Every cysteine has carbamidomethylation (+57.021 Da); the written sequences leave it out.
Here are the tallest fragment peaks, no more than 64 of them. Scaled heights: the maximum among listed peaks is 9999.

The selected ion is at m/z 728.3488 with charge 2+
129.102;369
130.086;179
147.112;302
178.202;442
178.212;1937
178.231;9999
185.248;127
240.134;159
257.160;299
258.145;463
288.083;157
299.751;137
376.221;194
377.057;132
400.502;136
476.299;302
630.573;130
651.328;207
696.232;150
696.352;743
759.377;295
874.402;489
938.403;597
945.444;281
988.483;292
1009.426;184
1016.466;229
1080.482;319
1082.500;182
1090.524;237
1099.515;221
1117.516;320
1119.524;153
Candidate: RALYM(+15.99)GDDAATQK (0.90)
Modified residues: oxidation on M5
Molecular formula: C60H98N18O22S
Precursor mass error: +0.5 ppm
Intensity explained: 24%
Bonds covered: 5 of 12
Fragment ions:
- 147.112: y1+ +K
- 376.221: y3+ +TQ
- 651.328: b5+
- 938.403: b8+ +GDD
- 1009.426: b9+ +A
- 1080.482: b10+ +A
- 129.102: y1-H2O+
- 130.086: y1-NH3+
- 257.160: y2-H2O+
- 258.145: y2-NH3+
- 759.377: b7-CH4SO+
- 874.402: b8-CH4SO+
- 945.444: b9-CH4SO+
- 696.352: prec-CH4SO++

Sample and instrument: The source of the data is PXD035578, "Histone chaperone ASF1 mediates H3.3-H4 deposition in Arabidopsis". Source species: Arabidopsis thaliana. Recorded for this sample: strain: Col-0; method: IP-MS, 140 min gradient, Orbitrap. Protein cleavage by trypsin. Fragmentation method: HCD.